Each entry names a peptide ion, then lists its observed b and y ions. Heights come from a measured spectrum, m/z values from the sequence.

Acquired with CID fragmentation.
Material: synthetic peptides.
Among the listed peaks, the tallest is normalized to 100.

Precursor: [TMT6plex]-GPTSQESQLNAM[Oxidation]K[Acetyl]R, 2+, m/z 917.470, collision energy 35
287.192 10 b1
345.224 9 y2
384.244 3 b2
485.292 12 b3
492.260 5 y3
503.261 2 y8^2
563.297 10 y4
572.324 20 b4
631.812 7 y10^2
675.328 2 y11^2
677.340 15 y5
700.383 32 b5
774.378 20 y13^2
790.424 17 y6
829.425 100 b6
830.414 18 b13^2
1005.515 54 y8
1044.516 35 b8
1134.557 13 y9
1157.600 42 b9
1262.616 9 y10
1271.643 34 b10
1342.680 30 b11
1349.648 9 y11
1450.695 1 y12
1489.715 10 b12
1547.748 16 y13
1659.821 14 b13

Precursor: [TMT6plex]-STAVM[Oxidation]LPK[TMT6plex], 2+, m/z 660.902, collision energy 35
473.328 100 y2
489.287 29 b3
586.413 14 y3
588.355 43 b4
733.448 29 y4
735.391 29 b5
848.475 43 b6

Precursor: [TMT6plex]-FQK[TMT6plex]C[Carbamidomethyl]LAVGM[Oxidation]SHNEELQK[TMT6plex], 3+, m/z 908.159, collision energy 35
376.276 33 y1
504.334 33 y2
563.806 17 y7^2
568.339 33 b5^2
603.857 67 b6^2
607.322 17 y8^2
617.418 50 y3
653.391 67 b7^2
681.902 50 b8^2
709.351 17 y10^2
746.461 50 y4
755.420 17 b9^2
867.465 33 b11^2
875.504 83 y5
924.487 17 b12^2
989.008 33 b13^2
989.547 100 y6
1053.529 50 b14^2
1110.071 17 b15^2
1126.605 33 y7
1135.670 33 b5
1174.101 17 b16^2
1206.707 33 b6
1213.637 17 y8
1305.775 33 b7

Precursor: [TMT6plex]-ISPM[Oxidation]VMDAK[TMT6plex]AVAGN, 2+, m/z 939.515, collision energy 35
343.254 29 b1
430.286 43 b2
674.374 7 b4
724.406 29 b9^2
759.925 36 b10^2
773.443 7 b5
788.483 7 y6
809.459 86 b11^2
844.978 50 b12^2
859.520 100 y7
873.488 86 b13^2
904.483 14 b6
974.547 7 y8
1019.510 71 b7
1105.587 14 y9
1448.744 21 y12
1518.842 14 b10
1535.776 21 y13

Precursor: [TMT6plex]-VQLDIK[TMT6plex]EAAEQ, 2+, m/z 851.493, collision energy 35
329.239 3 b1
457.297 8 b2
547.236 3 y5
570.381 4 b3
578.379 8 b6^2
642.900 22 b7^2
678.419 16 b8^2
685.408 36 b4
687.377 3 y10^2
713.937 29 b9^2
778.458 100 b10^2
798.492 13 b5
904.494 6 y6
1017.578 24 y7
1132.605 6 y8
1155.750 3 b6
1245.689 8 y9
1355.830 1 b8
1373.747 2 y10

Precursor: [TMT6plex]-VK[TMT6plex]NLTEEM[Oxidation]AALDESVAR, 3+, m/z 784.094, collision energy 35
400.773 11 b3^2
432.257 22 y4
457.315 22 b4^2
507.839 33 b5^2
561.299 67 y5
572.361 56 b6^2
636.882 100 b7^2
676.326 33 y6
710.400 56 b8^2
719.330 22 y13^2
745.918 33 b9^2
789.410 22 y7
837.979 11 b11^2
860.447 33 y8
895.492 67 b12^2
931.484 33 y9
960.013 11 b13^2
1011.522 11 y16^2
1014.671 22 b5
1088.582 11 b16^2
1143.714 11 b6